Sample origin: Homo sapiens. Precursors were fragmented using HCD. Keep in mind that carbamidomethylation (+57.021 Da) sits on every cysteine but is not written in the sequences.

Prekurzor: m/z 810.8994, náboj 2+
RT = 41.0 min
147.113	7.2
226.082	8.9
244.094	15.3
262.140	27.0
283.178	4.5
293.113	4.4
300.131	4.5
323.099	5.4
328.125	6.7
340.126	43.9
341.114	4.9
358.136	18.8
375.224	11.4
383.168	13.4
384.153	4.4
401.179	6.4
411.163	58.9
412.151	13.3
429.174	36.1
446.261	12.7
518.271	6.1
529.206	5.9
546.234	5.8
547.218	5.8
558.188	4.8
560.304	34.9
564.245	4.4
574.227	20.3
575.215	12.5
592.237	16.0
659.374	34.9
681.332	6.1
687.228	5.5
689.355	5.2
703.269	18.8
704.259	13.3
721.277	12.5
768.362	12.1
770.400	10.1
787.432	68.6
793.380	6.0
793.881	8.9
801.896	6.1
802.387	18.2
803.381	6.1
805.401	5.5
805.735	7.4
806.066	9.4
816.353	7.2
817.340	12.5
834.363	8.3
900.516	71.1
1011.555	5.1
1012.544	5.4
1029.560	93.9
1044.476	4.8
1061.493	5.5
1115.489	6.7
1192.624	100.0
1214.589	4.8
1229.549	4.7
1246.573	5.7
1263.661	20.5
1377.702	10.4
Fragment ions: 147.113 = y1 +K, 262.140 = y2 +D, 375.224 = y3 +I, 446.261 = y4 +A, 560.304 = y5 +N, 659.374 = y6 +V, 787.432 = y7 +Q, 900.516 = y8 +I, 1029.560 = y9 +E, 1192.624 = y10 +Y, 1263.661 = y11 +A, 1377.702 = y12 +N, 689.355 = y12^2+, 244.094 = b2 +EN, 358.136 = b3 +N, 429.174 = b4 +A, 592.237 = b5 +Y, 721.277 = b6 +E, 834.363 = b7 +I, 1061.493 = b9 +QV, 1246.573 = b11 +NA, 770.400 = y7-NH3, 1011.555 = y9-H2O, 226.082 = b2-H2O, 340.126 = b3-H2O, 411.163 = b4-H2O, 412.151 = b4-NH3, 574.227 = b5-H2O, 575.215 = b5-NH3, 703.269 = b6-H2O, 704.259 = b6-NH3, 816.353 = b7-H2O, 817.340 = b7-NH3, 1229.549 = b11-NH3, 401.179 = a4, 564.245 = a5, 801.896 = p-H2O^2+, 802.387 = p-NH3^2+, 293.113 = int YE, 300.131 = int NNA
Candidate sequences: {"ENNAYEIQVNAIDK": "very strong, 99%"}
Modifications: none | Chemical formula: C69H109N19O26 | Intensity explained: 85% | Protein: Protocadherin alpha-12 (PCDHA12, Q9UN75) | Taxon: Homo sapiens | Measured neutral mass: 1619.784 Da